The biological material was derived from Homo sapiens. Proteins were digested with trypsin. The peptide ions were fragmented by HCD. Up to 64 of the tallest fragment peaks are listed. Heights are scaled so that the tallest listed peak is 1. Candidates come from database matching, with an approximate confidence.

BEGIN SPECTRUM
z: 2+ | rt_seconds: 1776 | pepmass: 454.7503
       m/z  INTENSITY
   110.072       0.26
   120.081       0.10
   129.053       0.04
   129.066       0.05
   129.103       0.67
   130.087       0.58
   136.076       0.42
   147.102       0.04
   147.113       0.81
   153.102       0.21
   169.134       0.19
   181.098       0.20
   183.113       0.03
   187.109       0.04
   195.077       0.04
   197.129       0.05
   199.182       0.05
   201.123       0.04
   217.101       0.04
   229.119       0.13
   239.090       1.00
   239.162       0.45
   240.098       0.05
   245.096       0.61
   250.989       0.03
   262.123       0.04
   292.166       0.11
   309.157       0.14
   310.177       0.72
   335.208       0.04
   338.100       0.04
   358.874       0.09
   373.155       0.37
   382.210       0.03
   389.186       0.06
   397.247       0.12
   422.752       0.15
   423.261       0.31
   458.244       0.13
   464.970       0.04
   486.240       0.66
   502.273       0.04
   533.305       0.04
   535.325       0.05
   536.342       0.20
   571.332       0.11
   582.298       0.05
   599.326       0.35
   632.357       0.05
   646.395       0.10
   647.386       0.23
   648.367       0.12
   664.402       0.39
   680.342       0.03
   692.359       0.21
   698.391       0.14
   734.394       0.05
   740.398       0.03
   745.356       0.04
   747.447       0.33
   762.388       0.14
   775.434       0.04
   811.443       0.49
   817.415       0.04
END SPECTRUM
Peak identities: 147.113 is y1, 310.177 is y2, 423.261 is y3, 536.342 is y4, 664.402 is y5, 811.443 is y6, 245.096 is b2, 373.155 is b3, 486.240 is b4, 599.326 is b5, 762.388 is b6, 129.103 is y1-H2O, 130.087 is y1-NH3, 292.166 is y2-H2O, 747.447 is y6-CH4SO, 181.098 is b2-CH4SO, 309.157 is b3-CH4SO, 535.325 is b5-CH4SO, 582.298 is b5-NH3, 698.391 is b6-CH4SO, 745.356 is b6-NH3, 217.101 is a2, 458.244 is a4, 571.332 is a5, 734.394 is a6, 422.752 is precursor-CH4SO++, 389.186 is internal M[Oxidation]QI, 502.273 is internal M[Oxidation]QIL, 136.076 is Imm-Y
Sequence: PM[Oxidation]QILYK
Est. probability: 99%
PTMs: oxidation on M2
Intensity explained: 67%
Backbone bonds with an ion: 6 of 6
Organism: Homo sapiens
Observed mass: 907.486 Da
Order not shown by the fragments: none